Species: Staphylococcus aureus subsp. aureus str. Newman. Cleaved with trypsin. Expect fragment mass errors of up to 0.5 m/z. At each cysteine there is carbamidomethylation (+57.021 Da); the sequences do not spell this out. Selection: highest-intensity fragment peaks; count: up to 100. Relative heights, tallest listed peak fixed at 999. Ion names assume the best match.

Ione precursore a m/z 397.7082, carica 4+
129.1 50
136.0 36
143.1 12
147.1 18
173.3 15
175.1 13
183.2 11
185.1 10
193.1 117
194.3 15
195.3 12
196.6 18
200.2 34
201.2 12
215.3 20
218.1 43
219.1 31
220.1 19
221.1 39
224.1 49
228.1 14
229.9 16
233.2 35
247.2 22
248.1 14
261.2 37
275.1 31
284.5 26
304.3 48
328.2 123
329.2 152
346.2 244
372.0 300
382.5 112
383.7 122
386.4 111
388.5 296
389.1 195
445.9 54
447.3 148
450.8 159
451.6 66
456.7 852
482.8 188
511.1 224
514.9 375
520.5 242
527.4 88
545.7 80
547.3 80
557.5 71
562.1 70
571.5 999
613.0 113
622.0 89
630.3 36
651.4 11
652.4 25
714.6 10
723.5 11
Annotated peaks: 218.1 y2; 346.2 y3; 447.3 y4; 224.1 y4²⁺; 520.5 y10²⁺; 456.7 y13³⁺; 221.1 b2; 514.9 b10²⁺; 571.5 b11²⁺; 622.0 b12²⁺; 129.1 y1-H2O; 200.2 y2-H2O; 482.8 y9-H2O²⁺; 613.0 b12-H2O²⁺; 193.1 a2; 328.2 y3-H2O or y9³⁺; 136.0 immonium Y
First choice: GYKAEGLHGDITQAK (almost certain)
Molecular formula: C69H110N20O23
Precursor error: -1.0 ppm
Intensity explained: 58%
Backbone bonds with an ion: 6 of 14
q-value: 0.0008
Protein: DEAD-box ATP-dependent RNA helicase CshA (cshA, Q99SH6)
Location: 264-278
Protein's organism: Staphylococcus aureus
Neutral mass: 1586.804 Da